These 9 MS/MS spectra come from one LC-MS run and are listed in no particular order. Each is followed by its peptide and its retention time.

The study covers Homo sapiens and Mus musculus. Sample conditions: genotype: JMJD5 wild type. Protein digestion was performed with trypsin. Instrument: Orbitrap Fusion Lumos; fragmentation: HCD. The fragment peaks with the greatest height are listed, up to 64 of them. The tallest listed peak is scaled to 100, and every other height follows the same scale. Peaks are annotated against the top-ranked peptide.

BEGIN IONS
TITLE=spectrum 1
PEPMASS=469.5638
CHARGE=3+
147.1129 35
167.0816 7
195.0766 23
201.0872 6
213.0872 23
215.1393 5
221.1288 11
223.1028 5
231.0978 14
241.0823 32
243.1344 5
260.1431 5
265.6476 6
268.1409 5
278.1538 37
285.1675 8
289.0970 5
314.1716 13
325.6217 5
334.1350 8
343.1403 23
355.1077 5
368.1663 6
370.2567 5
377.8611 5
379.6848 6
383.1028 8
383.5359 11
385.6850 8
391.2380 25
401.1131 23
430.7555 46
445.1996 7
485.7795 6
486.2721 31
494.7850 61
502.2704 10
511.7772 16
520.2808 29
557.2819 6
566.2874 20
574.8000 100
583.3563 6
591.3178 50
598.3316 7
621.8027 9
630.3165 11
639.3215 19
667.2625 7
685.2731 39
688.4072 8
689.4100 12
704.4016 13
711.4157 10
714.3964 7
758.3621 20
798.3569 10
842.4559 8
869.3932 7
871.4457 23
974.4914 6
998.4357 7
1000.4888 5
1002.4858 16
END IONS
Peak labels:
y1	147.1129
int AE	201.0872
int EL-CO	215.1393
a2	231.0978
b2-H2O	241.0823
int EL	243.1344
y2-H2O	260.1431
y2	278.1538
int QR	285.1675
int C(cam)Q	289.0970
int IAE	314.1716
b5-H2O 2+	343.1403
y9 3+	383.5359
y3	391.2380
b3-H2O	401.1131
y7 2+	430.7555
int C(cam)QR	445.1996
y8-H2O 2+	485.7795
y8-NH3 2+	486.2721
y8 2+	494.7850
y4-H2O	502.2704
y4	520.2808
y9-NH3 2+	566.2874
y9 2+	574.8000
y5	591.3178
y10-H2O 2+	630.3165
y10 2+	639.3215
b5-H2O	685.2731
y6	704.4016
b6-H2O	798.3569
b7-H2O	869.3932
b8-H2O	998.4357
What it could be:
- EEC(cam)QRIAELMK (confidence 99%)
RT: 29.9 min

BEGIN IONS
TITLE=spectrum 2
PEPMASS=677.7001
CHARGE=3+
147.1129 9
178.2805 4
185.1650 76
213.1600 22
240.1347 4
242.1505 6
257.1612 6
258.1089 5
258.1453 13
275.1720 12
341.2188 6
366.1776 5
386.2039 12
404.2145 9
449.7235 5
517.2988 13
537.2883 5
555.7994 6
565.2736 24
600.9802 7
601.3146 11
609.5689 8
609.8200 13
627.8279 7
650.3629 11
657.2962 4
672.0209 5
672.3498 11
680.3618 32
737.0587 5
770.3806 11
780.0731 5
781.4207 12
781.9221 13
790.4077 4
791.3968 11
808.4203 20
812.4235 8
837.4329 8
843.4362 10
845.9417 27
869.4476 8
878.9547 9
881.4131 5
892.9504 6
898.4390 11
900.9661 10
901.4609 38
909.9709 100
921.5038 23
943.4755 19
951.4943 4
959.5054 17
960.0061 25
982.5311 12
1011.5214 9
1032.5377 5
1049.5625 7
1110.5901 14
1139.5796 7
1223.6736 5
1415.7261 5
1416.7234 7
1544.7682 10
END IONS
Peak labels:
y1	147.1129
a2	185.1650
b2	213.1600
int LQ	242.1505
y2-H2O	257.1612
int QE	258.1089
y2-NH3	258.1453
y2	275.1720
b3	341.2188
y3-H2O	386.2039
y3	404.2145
y4	517.2988
b9 2+	555.7994
parent-NH3 3+	672.0209
parent-NH3 3+ M+1	672.3498
y5	680.3618
y12 2+	781.4207
y12 2+ M+1	781.9221
y6-H2O	790.4077
y6-NH3	791.3968
y6	808.4203
y13-NH3 2+	837.4329
y13 2+	845.9417
b7	869.4476
y14-H2O 2+	900.9661
y14-NH3 2+	901.4609
y14 2+	909.9709
y7	921.5038
y15 2+	959.5054
y15 2+ M+1	960.0061
b8	982.5311
y8-NH3	1032.5377
y8	1049.5625
b9	1110.5901
b10	1223.6736
What it could be:
- LVQENRELQLQYLEQK (confidence 99%)
RT: 34.5 min

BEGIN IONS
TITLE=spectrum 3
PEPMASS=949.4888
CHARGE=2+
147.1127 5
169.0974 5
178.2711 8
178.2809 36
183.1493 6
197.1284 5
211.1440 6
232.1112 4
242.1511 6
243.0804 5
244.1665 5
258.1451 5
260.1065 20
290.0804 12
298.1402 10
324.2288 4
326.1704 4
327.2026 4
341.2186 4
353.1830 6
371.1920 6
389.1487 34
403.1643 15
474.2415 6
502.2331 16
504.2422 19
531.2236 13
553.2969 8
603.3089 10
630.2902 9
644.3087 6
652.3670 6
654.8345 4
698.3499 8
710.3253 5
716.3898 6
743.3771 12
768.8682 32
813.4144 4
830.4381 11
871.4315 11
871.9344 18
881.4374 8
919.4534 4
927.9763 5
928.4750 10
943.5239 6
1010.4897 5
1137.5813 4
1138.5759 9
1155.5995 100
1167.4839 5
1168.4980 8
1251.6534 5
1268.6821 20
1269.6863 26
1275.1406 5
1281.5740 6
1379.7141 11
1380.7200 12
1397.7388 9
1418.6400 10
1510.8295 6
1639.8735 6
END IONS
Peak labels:
y1	147.1127
int LP-CO	183.1493
int LP	211.1440
a2	232.1112
int LQ	242.1511
y2-NH3	258.1451
b2	260.1065
int C(cam)E	290.0804
int LPD	326.1704
int NLV	327.2026
int INL	341.2186
int ELQ-H2O	353.1830
int ELQ	371.1920
b3	389.1487
int C(cam)EL	403.1643
a4	474.2415
b4	502.2331
y4	504.2422
int C(cam)ELQ	531.2236
int PDINL	553.2969
y5	603.3089
b5	630.2902
int PDINLV	652.3670
y6	716.3898
b6	743.3771
y7-NH3	813.4144
y7	830.4381
y8	943.5239
y10-H2O	1137.5813
y10-NH3	1138.5759
y10	1155.5995
y11-NH3	1251.6534
y11	1268.6821
y11 M+1	1269.6863
y12-NH3	1379.7141
y12-NH3 M+1	1380.7200
What it could be:
- VC(cam)ELQLPDINLVNDQK (confidence 99%)
RT: 46.3 min

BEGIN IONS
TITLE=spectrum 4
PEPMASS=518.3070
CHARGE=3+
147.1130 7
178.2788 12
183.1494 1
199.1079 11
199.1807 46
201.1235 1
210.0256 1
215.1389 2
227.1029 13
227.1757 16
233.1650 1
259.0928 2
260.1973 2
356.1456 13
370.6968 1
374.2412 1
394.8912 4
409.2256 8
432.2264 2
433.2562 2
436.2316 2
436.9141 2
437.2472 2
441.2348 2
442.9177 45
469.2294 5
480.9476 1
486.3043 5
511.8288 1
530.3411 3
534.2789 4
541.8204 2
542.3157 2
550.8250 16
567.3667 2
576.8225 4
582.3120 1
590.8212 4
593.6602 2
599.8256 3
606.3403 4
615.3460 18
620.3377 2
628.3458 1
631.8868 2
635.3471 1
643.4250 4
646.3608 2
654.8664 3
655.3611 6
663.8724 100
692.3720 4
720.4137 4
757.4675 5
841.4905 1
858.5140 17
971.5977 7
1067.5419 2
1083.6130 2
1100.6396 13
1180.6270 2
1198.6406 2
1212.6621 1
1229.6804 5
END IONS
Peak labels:
y1	147.1130
int PE-CO	199.1079
a2	199.1807
int IT	215.1389
int PE	227.1029
b2	227.1757
int EE	259.0928
y2	260.1973
int PEE	356.1456
y3	374.2412
y11 3+	442.9177
int LPEE	469.2294
y8 2+	486.3043
y4	530.3411
y9-H2O 2+	541.8204
y9-NH3 2+	542.3157
y9 2+	550.8250
b5	582.3120
y10-H2O 2+	606.3403
y10 2+	615.3460
y5	643.4250
y11-H2O 2+	654.8664
y11-NH3 2+	655.3611
y11 2+	663.8724
y12 2+	720.4137
y6	757.4675
y7-NH3	841.4905
y7	858.5140
y8	971.5977
y9-NH3	1083.6130
y9	1100.6396
y10-NH3	1212.6621
y10	1229.6804
What it could be:
- ILPEEITNLRNLK (confidence 99%)
RT: 38.5 min

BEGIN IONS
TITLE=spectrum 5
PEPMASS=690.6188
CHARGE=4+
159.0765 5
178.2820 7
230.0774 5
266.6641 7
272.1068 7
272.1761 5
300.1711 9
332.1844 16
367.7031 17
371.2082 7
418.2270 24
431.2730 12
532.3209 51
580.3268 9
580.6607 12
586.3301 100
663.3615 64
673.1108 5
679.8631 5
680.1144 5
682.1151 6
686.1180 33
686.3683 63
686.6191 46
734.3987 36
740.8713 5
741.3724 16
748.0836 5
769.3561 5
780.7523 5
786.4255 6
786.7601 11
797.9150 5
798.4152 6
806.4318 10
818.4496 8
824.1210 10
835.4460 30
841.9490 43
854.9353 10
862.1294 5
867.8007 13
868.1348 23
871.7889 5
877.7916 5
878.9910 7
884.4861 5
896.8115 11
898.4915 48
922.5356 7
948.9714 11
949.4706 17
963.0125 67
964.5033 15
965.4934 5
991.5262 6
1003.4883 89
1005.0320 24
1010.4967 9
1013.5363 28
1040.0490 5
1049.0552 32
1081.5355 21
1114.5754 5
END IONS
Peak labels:
b2	159.0765
y4 2+	266.6641
b3-H2O	272.1068
y5 2+	332.1844
y6 2+	367.7031
y7 2+	418.2270
y3	431.2730
y4	532.3209
y15 3+	586.3301
y5	663.3615
parent-H2O 4+	686.1180
parent-NH3 4+	686.3683
parent-NH3 4+ M+1	686.6191
y6	734.3987
b13-NH3 2+	741.3724
y19 3+	748.0836
y20 3+	786.4255
y20 3+ M+1	786.7601
b14-NH3 2+	797.9150
b14-NH3 2+ M+1	798.4152
b14 2+	806.4318
y21 3+	824.1210
y7	835.4460
b15 2+	841.9490
y22 3+	867.8007
y22 3+ M+1	868.1348
b23 3+	871.7889
y15 2+	878.9910
y23 3+	896.8115
b16 2+	898.4915
b17 2+	963.0125
b9	1003.4883
b18-NH3 2+	1005.0320
b18 2+	1013.5363
b19-H2O 2+	1040.0490
b19 2+	1049.0552
b20 2+	1114.5754
What it could be:
- ASMLDITRDPLREIALETAMTQRK (confidence 99%)
RT: 48.0 min

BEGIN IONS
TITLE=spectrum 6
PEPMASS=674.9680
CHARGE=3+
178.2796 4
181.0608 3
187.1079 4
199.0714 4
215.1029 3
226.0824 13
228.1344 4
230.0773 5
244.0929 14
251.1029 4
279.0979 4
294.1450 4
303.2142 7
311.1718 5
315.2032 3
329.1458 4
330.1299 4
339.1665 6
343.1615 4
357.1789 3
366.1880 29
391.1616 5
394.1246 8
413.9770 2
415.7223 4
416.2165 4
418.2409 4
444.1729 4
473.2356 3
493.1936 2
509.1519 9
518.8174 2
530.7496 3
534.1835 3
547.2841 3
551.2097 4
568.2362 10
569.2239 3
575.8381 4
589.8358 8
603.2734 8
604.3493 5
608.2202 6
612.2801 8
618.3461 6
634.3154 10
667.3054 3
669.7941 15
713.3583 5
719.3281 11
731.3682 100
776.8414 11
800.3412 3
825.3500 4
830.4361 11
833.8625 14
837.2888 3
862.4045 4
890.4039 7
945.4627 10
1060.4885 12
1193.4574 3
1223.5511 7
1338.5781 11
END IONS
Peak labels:
int DV-CO	187.1079
int DV	215.1029
b2-H2O	226.0824
int NL	228.1344
int ND	230.0773
b2	244.0929
int DY-CO	251.1029
int DY	279.0979
y2	303.2142
int NDV	329.1458
int DVD	330.1299
b3-H2O	339.1665
int LND	343.1615
b3	357.1789
y6 2+	366.1880
int DYD	394.1246
y7 2+	415.7223
y3	418.2409
int NDVD	444.1729
y8 2+	473.2356
int DVDY	493.1936
int DYDD	509.1519
y9 2+	530.7496
y4	547.2841
b5-H2O	568.2362
b5-NH3	569.2239
y10-H2O 2+	603.2734
y10 2+	612.2801
y5	634.3154
b6-H2O	667.3054
y11 2+	669.7941
y6-H2O	713.3583
y12 2+	719.3281
y6	731.3682
y13 2+	776.8414
b7	800.3412
y14-NH3 2+	825.3500
y7	830.4361
y14 2+	833.8625
y15 2+	890.4039
y8	945.4627
y9	1060.4885
b10	1193.4574
y10	1223.5511
y11	1338.5781
What it could be:
- ENLNDVDYDDVPSEDRK (confidence 99%)
RT: 28.8 min

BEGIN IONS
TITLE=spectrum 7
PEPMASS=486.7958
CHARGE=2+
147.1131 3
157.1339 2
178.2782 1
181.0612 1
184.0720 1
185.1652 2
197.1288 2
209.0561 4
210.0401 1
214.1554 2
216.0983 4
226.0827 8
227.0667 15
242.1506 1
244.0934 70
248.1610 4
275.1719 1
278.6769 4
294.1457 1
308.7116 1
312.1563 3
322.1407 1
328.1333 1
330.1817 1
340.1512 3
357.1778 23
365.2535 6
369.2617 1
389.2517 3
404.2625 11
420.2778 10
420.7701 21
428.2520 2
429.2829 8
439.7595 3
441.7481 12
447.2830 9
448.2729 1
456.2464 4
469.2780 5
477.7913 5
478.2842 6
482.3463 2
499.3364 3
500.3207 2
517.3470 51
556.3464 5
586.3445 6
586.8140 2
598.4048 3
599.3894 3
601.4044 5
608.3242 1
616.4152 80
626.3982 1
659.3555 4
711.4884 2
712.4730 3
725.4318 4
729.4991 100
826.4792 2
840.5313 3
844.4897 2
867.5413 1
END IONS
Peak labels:
y1	147.1131
int QL-CO	214.1554
a2	216.0983
b2-H2O	226.0827
b2-NH3	227.0667
int QL	242.1506
b2	244.0934
y2	248.1610
y5 2+	308.7116
b3-NH3	340.1512
b3	357.1778
y6 2+	365.2535
int VLR	369.2617
y3	404.2625
y7-H2O 2+	420.2778
y7-NH3 2+	420.7701
a4	428.2520
y7 2+	429.2829
b4	456.2464
parent-H2O 2+	477.7913
parent-NH3 2+	478.2842
int LVLR	482.3463
y4-H2O	499.3364
y4-NH3	500.3207
y4	517.3470
y5-H2O	598.4048
y5-NH3	599.3894
y5	616.4152
y6-H2O	711.4884
y6-NH3	712.4730
b6	725.4318
y6	729.4991
b7	826.4792
y7-NH3	840.5313
What it could be:
- DQLVLRTK (confidence 99%)
RT: 23.7 min

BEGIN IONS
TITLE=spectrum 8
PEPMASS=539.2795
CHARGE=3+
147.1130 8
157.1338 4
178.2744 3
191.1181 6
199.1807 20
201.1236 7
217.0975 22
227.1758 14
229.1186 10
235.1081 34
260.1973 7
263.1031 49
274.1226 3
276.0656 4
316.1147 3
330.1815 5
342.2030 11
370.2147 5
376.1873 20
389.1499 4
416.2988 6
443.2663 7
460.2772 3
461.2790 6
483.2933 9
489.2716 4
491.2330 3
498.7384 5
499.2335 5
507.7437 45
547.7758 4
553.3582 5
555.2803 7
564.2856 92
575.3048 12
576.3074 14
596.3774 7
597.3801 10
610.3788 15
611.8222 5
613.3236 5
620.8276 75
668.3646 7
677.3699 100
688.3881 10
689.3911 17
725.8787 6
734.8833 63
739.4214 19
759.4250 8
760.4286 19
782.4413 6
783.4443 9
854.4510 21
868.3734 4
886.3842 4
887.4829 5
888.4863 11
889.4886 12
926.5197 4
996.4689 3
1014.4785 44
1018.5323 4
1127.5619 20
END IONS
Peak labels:
y1	147.1130
int LL-CO	199.1807
int DL-CO	201.1236
int LL	227.1758
int DL	229.1186
a2	235.1081
y2	260.1973
b2	263.1031
int IC(cam)	274.1226
int C(cam)D	276.0656
int DLL	342.2030
y6 2+	370.2147
b3	376.1873
int IC(cam)D	389.1499
y3	416.2988
a4	461.2790
b4	489.2716
y8-H2O 2+	498.7384
y8-NH3 2+	499.2335
y8 2+	507.7437
y4	553.3582
y9-H2O 2+	555.2803
y9 2+	564.2856
y5	610.3788
y10-H2O 2+	611.8222
y10 2+	620.8276
y11-H2O 2+	668.3646
y11 2+	677.3699
y12-H2O 2+	725.8787
y12 2+	734.8833
y6	739.4214
y7	854.4510
y8-H2O	996.4689
y8	1014.4785
y9	1127.5619
What it could be:
- FDLLIC(cam)DEGHRLK (confidence 99%)
Probable second peptide in the scan: SGKPILEGAALDEALK/3 at m/z 537.97, with y4 460.2772, b5 483.2933, y5 575.3048, b6 596.3774, y6 688.3881, y7 759.4250, b8 782.4413, y9 887.4829
RT: 36.4 min

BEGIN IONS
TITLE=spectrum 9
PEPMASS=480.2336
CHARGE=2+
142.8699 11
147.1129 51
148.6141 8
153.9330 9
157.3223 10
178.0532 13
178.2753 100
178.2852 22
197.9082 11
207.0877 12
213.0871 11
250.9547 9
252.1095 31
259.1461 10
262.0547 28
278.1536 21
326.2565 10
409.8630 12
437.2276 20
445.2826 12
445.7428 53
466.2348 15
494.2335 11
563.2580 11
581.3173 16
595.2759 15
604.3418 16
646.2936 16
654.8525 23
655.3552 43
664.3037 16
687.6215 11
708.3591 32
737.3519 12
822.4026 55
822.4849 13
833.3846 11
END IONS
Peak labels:
y1	147.1129
b2	252.1095
y2	278.1536
y4	466.2348
b4	494.2335
b5-H2O	563.2580
y5	595.2759
b6-H2O	664.3037
y6	708.3591
y7	822.4026
What it could be:
- HNLESTMK (confidence 99%)
RT: 13.1 min